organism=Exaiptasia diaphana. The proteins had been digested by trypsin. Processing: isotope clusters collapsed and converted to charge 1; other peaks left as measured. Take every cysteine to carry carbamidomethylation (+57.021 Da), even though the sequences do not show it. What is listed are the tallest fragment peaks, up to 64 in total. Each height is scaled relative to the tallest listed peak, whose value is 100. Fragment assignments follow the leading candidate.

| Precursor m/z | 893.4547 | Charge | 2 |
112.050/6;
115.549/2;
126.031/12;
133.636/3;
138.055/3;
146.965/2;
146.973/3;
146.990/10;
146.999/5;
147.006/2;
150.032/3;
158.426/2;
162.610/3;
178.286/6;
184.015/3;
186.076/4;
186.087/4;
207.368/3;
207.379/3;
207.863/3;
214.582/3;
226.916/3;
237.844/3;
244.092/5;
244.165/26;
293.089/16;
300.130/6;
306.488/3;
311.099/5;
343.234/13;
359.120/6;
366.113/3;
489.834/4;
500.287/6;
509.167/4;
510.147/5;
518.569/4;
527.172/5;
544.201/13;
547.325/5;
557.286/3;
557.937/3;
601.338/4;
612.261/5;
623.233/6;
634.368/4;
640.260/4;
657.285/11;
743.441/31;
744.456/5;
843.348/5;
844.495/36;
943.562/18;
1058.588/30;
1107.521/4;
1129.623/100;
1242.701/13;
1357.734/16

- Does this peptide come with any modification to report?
  No, none to report.

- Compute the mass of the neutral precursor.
  Applying (m/z − 1.00728) × 2 yields 1784.895 Da.

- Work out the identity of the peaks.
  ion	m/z
y2 +PK	244.165
y3 +V	343.234
y5 +GF	547.325
y7 +PV	743.441
y8 +T	844.495
y9 +V	943.562
y10 +D	1058.588
y11 +A	1129.623
y12 +I	1242.701
y13 +D	1357.734
b2 +AN	186.087
b3 +N	300.130
b5 +ED	544.201
b6 +I	657.285
b8 +AD	843.348
b5-NH3	527.172
b6-NH3	640.260
internal NE	244.092
internal NED	359.120
internal PVGFV	500.287

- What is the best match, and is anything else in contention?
  ANNEDIADVTPVGFVPK (confidence 99%)

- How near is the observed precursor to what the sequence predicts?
  The theoretical value, m/z 893.4545, yields a relative error of +0.2 ppm.

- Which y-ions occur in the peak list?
  y2, y3, y5, y7, y8, y9, y10, y11, y12 and y13.

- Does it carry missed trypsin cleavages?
  Missed sites: 0.